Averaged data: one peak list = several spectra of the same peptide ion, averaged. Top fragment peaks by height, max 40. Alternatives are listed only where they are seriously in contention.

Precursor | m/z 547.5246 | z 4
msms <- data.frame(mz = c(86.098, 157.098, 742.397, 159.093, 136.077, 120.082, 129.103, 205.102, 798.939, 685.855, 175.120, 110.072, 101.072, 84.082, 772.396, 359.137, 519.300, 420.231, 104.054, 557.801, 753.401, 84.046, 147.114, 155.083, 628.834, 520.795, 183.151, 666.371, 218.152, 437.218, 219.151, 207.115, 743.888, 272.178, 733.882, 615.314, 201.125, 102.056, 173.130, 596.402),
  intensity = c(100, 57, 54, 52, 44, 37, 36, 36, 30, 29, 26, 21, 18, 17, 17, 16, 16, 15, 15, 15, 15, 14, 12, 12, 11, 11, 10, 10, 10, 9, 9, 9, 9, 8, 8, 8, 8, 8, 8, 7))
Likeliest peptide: TMN[Deamidated]GWILNSEHYAIPQRR (prob. 0.90)
Modifications: deamidation on N3 | Explained intensity: 58% | Bond coverage: 6 of 17 | Residues whose order the peaks leave open: T1-W5, S9-E10, H11-R17
Peak assignments: 84.046 E-H2O immonium, 86.098 L/I immonium, 101.072 Q immonium, 102.056 E immonium, 104.054 M immonium, 110.072 H immonium, 136.077 Y immonium, 159.093 W immonium, 175.120 y(1), 205.102 a(2), 359.137 int(N[Deamidated]GW), 520.795 y(8)^2+, 628.834 y(10)^2+, 685.855 y(11)^2+, 733.882 y(12)-NH3^2+, 742.397 y(12)^2+, 798.939 y(13)^2+

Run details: organism=Escherichia coli. Note that fragmentation was by HCD.